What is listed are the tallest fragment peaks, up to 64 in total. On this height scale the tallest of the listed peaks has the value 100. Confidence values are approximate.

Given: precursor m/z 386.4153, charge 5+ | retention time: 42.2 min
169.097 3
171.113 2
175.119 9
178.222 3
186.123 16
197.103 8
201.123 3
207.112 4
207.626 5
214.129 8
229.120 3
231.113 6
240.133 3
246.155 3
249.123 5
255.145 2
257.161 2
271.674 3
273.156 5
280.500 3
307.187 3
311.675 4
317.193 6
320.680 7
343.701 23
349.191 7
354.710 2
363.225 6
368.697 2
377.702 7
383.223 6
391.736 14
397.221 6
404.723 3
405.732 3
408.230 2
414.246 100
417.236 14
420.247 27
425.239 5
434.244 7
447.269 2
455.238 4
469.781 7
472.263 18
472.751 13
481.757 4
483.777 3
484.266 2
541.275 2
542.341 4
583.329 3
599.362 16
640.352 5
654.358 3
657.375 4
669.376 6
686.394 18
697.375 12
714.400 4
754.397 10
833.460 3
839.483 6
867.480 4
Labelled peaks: 169.097 [int PA], 171.113 [int GI], 175.119 [y1], 186.123 [int GK], 197.103 [b2-NH3], 201.123 [int VE-CO], 207.626 [y4 2+], 214.129 [b2], 229.120 [int VE], 240.133 [int PAA], 246.155 [y2], 255.145 [int SGK-H2O], 271.674 [y5 2+], 273.156 [int SGK], 317.193 [y3], 343.701 [y7 2+], 349.191 [b6 2+], 368.697 [b7-H2O 2+], 377.702 [b7 2+], 397.221 [y4-NH3], 408.230 [y8-H2O 2+], 414.246 [y4], 417.236 [y8 2+], 425.239 [b8-H2O 2+], 434.244 [b8 2+], 455.238 [b5], 472.751 [y9-H2O 2+], 481.757 [y9 2+], 483.777 [b9 2+], 541.275 [int PSGK(gg)G], 542.341 [y5], 599.362 [y6], 654.358 [int PSGK(gg)GI], 669.376 [a6], 686.394 [y7], 697.375 [b6], 754.397 [b7], 833.460 [y8], 839.483 [a8], 867.480 [b8]
Rank 1: GRPSGK(gg)GIVEFSGKPAAR, very high, 99%
Modified residues: a diglycine remnant of ubiquitin on K6
Bond coverage: 14 of 17
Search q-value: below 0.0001
Organism: Homo sapiens
Neutral mass: 1927.040 Da

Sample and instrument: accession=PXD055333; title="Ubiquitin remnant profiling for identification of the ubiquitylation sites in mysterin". Source species: Homo sapiens. Proteolytic enzyme: trypsin. Note that the data were acquired on Orbitrap Fusion Lumos with HCD fragmentation.